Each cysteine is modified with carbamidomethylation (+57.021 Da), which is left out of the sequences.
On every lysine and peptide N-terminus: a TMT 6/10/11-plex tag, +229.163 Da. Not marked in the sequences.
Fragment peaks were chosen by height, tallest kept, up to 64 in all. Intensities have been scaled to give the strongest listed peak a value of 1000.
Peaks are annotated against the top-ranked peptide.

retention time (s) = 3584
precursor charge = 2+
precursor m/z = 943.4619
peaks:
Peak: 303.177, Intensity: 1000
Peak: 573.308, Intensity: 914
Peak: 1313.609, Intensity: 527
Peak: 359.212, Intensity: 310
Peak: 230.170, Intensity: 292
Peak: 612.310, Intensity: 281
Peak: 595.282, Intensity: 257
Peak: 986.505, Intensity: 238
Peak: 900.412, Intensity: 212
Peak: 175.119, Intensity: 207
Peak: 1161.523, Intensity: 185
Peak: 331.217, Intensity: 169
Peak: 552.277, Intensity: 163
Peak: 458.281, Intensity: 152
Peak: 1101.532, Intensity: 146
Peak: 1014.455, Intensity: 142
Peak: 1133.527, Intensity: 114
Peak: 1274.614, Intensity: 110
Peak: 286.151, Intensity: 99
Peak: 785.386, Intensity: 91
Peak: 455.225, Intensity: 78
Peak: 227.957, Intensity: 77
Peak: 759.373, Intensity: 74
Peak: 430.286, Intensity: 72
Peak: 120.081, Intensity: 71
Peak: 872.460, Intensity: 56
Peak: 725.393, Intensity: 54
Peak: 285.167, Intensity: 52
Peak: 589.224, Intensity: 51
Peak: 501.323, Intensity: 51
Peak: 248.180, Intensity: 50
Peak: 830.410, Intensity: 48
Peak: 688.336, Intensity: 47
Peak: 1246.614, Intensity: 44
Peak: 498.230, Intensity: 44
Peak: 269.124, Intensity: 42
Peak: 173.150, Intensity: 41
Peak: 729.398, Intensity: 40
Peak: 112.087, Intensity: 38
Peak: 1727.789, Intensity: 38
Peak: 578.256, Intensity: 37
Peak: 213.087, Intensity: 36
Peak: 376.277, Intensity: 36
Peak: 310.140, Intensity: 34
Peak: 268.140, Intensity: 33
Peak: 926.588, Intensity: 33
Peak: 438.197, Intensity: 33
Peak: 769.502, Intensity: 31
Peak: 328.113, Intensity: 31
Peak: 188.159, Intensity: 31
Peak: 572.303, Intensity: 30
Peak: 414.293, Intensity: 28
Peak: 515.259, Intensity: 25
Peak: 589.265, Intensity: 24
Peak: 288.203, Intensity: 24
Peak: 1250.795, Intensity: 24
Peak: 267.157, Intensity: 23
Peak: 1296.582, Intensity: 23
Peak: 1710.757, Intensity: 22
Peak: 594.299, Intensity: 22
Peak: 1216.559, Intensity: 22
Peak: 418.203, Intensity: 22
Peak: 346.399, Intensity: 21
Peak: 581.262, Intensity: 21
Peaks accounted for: 175.12 (y1), 303.18 (y2), 418.20 (y3), 515.26 (y4), 612.31 (y5), 725.39 (y6), 872.46 (y7), 986.51 (y8), 1101.53 (y9), 1216.56 (y10), 1313.61 (y11), 359.21 (b1), 458.28 (b2), 573.31 (b3), 785.39 (b5), 900.41 (b6), 1014.46 (b7), 1161.52 (b8), 1274.61 (b9), 285.17 (y2-H2O), 286.15 (y2-NH3), 498.23 (y4-NH3), 594.30 (y5-H2O), 595.28 (y5-NH3), 1296.58 (y11-NH3), 331.22 (a1), 430.29 (a2), 1133.53 (a8), 1246.61 (a9), 213.09 (DP internal), 310.14 (PPD internal), 328.11 (DPD internal), 438.20 (PPDQ internal), 589.22 (PDDNF internal), 112.09 (imm R-NH3), 120.08 (imm F), 230.17 (intact tag)
Possible peptides:
* EVDPDDNFLPPDQR (confidence 99%)
Modifications: only the fixed ones | Theoretical neutral mass: 1884.9057 Da | Precursor mass error: +1.9 ppm | Share of listed intensity explained: 84% | Bonds covered: 13 of 13 | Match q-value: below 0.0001 | Measured neutral mass: 1884.909 Da

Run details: Organism(s): Drosophila melanogaster. Recorded for this sample: material: embryos; time: 18-24 h after egg laying; extract: anti-HA immunoprecipitation; mixed conditions: BRWD3-HA IP and Oregon-R control IP, 3 replicates each. Protein digestion was performed with trypsin. Which instrument and fragmentation? Orbitrap Fusion and HCD.